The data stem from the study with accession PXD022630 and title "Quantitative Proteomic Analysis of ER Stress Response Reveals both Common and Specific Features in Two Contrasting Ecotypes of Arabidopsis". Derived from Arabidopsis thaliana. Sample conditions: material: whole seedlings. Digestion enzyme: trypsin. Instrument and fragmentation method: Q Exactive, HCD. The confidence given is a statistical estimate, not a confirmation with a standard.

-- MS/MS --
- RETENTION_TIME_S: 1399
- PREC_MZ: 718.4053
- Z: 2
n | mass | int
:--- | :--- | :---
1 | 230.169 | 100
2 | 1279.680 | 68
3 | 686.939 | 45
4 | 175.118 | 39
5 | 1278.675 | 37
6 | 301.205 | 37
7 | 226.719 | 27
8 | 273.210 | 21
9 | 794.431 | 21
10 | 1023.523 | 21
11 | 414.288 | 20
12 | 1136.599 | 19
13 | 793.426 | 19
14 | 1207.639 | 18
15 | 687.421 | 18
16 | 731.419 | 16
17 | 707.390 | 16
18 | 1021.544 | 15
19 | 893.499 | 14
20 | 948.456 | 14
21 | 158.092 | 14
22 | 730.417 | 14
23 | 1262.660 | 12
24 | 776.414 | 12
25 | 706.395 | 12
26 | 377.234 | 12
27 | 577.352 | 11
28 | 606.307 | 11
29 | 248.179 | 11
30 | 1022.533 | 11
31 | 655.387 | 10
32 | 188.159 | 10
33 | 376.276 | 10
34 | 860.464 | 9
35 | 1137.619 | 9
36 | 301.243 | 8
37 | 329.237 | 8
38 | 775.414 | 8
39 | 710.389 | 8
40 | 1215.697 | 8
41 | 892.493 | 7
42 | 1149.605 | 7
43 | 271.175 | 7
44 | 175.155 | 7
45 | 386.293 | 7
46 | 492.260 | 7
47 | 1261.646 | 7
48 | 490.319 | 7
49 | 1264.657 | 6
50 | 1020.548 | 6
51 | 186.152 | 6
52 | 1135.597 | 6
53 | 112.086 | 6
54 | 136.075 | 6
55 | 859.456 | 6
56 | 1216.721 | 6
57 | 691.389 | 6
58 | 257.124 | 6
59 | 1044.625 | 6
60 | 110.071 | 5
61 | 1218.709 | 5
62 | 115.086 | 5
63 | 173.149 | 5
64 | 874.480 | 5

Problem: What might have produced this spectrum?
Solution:
* [TMT6plex]-ALYESVQQLR: 99%

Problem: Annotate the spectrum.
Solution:
230.17  whole tag
175.12  y1
301.21  b1
273.21  a1
414.29  b2
793.43  b5
158.09  y1-NH3
730.42  y6
706.40  b4
577.35  b3
1022.53  y8
775.41  b5-H2O
892.49  b6
271.18  y2-NH3
386.29  a2
1020.55  b7
1135.60  y9
112.09  imm. R-NH3
136.08  imm. Y
859.46  y7
874.48  b6-H2O

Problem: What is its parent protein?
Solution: ATP phosphoribosyltransferase 2, chloroplastic (HISN1B, Q8GSJ1), residues 372 to 381; number of other genes with the same peptide: 3.

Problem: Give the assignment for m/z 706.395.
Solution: The signal at m/z 706.395 is annotated b4: the first 4 residues (ALYE), charge 1+.

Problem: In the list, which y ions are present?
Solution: y1, y6, y7, y8 and y9.

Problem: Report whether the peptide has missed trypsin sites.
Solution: None.